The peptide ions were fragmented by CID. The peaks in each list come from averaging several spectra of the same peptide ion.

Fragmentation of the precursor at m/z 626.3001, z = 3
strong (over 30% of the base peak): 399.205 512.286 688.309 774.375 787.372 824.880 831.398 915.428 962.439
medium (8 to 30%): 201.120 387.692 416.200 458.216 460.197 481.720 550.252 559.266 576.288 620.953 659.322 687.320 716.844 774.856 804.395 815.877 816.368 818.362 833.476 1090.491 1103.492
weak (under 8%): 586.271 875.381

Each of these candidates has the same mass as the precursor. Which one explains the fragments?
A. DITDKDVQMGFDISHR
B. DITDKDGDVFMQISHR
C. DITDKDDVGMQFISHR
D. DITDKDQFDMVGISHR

A, which is DITDKDVQMGFDISHR.

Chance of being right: 0.99
Labelled peaks: 201.12 is a2, 387.69 is y6^2+, 399.21 is y3, 416.20 is y7^2+, 458.22 is b8^2+, 460.20 is internal TDKD, 481.72 is y8^2+, 512.29 is y4, 550.25 is y14^3+, 586.27 is y10-H2O^2+, 688.31 is b6, 716.84 is y12^2+, 774.38 is y6, 787.37 is b7, 815.88 is y14-H2O^2+, 816.37 is y14-NH3^2+, 824.88 is y14^2+, 831.40 is y7, 915.43 is b8, 962.44 is y8, 1090.49 is y9, 1103.49 is b10